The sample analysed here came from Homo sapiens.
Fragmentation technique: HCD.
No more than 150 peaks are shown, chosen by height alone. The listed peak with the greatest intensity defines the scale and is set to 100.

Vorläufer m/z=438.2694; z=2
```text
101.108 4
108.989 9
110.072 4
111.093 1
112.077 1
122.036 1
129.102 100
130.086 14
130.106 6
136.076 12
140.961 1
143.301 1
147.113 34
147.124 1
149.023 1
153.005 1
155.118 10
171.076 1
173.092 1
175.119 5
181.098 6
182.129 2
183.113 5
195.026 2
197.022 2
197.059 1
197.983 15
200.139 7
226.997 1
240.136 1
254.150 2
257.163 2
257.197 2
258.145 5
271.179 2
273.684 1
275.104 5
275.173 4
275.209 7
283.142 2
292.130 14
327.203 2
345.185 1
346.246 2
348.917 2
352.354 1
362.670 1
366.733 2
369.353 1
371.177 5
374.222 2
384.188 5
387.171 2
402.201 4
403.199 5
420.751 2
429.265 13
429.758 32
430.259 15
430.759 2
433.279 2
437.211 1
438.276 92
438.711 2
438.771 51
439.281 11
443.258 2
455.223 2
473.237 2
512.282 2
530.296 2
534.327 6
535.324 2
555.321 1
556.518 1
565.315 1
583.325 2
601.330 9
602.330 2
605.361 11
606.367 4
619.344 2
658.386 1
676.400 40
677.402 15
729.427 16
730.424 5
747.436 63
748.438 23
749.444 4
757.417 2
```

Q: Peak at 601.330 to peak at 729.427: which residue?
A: The interval measures 128.097 and matches lysine (K), residue mass 128.095.

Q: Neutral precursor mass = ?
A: The calculation (m/z − 1.00728) × 2 returns 874.524 Da.

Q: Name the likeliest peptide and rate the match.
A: KAAATSAKK, very high, 99%

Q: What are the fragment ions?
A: 101.108 a1 | 129.102 y1-H2O | 130.086 y1-NH3 | 130.106 y1-H2O 13C | 147.113 y1 | 173.092 internal-AT | 182.129 b2-H2O | 183.113 b2-NH3 | 200.139 b2 | 254.150 b3-NH3 | 257.197 y2-H2O | 271.179 b3 | 275.209 y2 | 346.246 y3 | 374.222 y8^2 | 429.265 precursor-H2O^2 | 429.758 precursor-NH3^2 | 430.259 precursor-NH3^2 13C | 430.759 precursor-NH3^2 13C2 | 433.279 y4 | 443.258 b5 | 512.282 b6-H2O | 530.296 b6 | 534.327 y5 | 583.325 b7-H2O | 601.330 b7 | 602.330 b7 13C | 605.361 y6 | 606.367 y6 13C | 658.386 y7-H2O | 676.400 y7 | 677.402 y7 13C | 729.427 b8 | 730.424 b8 13C | 747.436 y8 | 748.438 y8 13C | 749.444 y8 13C2

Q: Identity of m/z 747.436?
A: That's y8 at m/z 747.436, in other words the last 8 residues (AAATSAKK), charge 1+.

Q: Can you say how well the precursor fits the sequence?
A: Calculated m/z: 438.2691; error: +0.7 ppm.